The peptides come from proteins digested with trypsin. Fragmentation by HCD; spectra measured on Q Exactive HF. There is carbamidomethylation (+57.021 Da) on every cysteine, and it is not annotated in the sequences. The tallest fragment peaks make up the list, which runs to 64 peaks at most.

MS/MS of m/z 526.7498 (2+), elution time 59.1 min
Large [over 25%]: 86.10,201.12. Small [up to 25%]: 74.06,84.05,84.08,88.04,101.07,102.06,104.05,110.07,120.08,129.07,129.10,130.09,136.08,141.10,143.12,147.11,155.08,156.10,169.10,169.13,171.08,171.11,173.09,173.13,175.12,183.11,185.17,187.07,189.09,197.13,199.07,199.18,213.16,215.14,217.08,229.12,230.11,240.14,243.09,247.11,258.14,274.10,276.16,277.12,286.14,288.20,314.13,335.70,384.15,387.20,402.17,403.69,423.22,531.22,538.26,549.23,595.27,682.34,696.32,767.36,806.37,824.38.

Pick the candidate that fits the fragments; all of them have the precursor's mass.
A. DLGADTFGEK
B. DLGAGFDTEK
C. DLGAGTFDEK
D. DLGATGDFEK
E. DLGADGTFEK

Option D. A count of matched b and y ions gives 7 for A, 7 for B, 8 for C, 10 for D and 8 for E.

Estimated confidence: 0.99
Assignments: 147.11 y1 +K, 276.16 y2 +E, 423.22 y3 +F, 538.26 y4 +D, 595.27 y5 +G, 696.32 y6 +T, 767.36 y7 +A, 824.38 y8 +G, 229.12 b2 +DL, 286.14 b3 +G, 129.10 y1-H2O, 130.09 y1-NH3, 806.37 y8-H2O, 403.69 y8-H2O++, 88.04 a1, 201.12 a2, 258.14 a3, 101.07 internal GA-CO, 129.07 internal GA, 143.12 internal LG-CO, 155.08 internal AT-H2O, 171.11 internal LG, 173.09 internal AT, 230.11 internal GAT, 274.10 internal TGD, 277.12 internal FE, 74.06 immonium T, 84.05 immonium E-H2O, 84.08 immonium K-NH3, 86.10 immonium L/I, 102.06 immonium E, 120.08 immonium F